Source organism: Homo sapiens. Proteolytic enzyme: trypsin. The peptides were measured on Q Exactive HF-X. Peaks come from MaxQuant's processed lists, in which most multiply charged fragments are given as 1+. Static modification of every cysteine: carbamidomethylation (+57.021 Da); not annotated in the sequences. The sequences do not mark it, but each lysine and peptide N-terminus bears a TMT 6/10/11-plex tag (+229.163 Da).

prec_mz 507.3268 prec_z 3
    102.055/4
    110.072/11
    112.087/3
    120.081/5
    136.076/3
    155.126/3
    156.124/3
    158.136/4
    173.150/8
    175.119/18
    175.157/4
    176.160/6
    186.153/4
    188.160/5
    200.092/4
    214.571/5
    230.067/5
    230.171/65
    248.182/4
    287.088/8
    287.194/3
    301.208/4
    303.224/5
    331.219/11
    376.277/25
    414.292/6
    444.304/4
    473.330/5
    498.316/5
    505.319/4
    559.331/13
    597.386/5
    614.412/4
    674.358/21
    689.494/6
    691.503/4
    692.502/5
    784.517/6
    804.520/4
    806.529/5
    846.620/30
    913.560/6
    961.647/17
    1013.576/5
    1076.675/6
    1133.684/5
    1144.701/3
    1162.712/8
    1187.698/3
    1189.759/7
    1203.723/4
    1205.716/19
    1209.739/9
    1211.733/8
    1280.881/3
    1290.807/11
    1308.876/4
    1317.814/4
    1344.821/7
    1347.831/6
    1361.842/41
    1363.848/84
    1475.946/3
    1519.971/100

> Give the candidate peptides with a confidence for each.
1. TIDDLKK 98%

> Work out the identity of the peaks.
prec 1519.97 | tag ion 230.17 | y3 846.62 | y1 376.28 | b4 674.36 | y4 961.65 | b3 559.33 | b1 331.22 | y6 1189.76 | y5 1076.68 | a1 303.22 | b2 444.30 | b6 1144.70

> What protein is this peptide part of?
Unconventional prefoldin RPB5 interactor 1 (URI1, O94763), residues 127 to 133.

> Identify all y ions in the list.
y1, y3, y4, y5 and y6.

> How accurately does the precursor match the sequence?
The m/z calculates to 507.3269, so the error is -0.3 ppm.

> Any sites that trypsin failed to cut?
1 altogether: after K6.